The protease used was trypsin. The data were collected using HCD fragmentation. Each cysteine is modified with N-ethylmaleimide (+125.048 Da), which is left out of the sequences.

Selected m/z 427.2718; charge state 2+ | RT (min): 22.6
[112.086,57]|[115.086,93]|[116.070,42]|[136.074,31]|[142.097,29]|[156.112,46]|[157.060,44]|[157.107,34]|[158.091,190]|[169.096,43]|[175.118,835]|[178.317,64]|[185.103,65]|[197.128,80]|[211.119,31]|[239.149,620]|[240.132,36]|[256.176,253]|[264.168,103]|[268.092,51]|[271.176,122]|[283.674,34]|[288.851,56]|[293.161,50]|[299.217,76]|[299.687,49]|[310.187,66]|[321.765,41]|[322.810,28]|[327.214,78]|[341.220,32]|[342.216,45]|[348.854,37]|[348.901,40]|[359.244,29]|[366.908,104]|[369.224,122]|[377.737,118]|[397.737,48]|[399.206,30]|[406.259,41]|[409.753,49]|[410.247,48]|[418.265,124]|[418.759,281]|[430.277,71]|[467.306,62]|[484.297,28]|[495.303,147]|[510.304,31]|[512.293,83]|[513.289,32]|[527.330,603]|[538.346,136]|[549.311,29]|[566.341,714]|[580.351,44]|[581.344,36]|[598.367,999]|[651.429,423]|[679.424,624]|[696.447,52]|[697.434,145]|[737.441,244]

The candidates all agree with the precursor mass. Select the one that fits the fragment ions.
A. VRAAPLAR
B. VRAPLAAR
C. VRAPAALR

C, which is VRAPAALR. Number of matched b and y ions: 11 for A, 10 for B and 14 for C.

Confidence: very high
Annotation:
598.367,y6
175.118,y1
566.341,b6
679.424,b7
239.149,b2-17
527.330,y5
651.429,a7
418.759,precursor-17^2
256.176,b2
737.441,y7-17
158.091,y1-17
495.303,b5
538.346,a6
418.265,precursor-18^2
271.176,y2-17
369.224,y7-17^2
377.737,y7^2
264.168,y5^2
327.214,b3
299.217,a3
430.277,y4
310.187,b3-17
467.306,a5
112.086,Imm-R-17
299.687,y6^2
342.216,y3-17
169.096,AP internal
406.259,b4-18
240.132,APA internal
581.344,y6-17
157.107,y1-18
283.674,b6^2
510.304,y5-17
359.244,y3
549.311,b6-17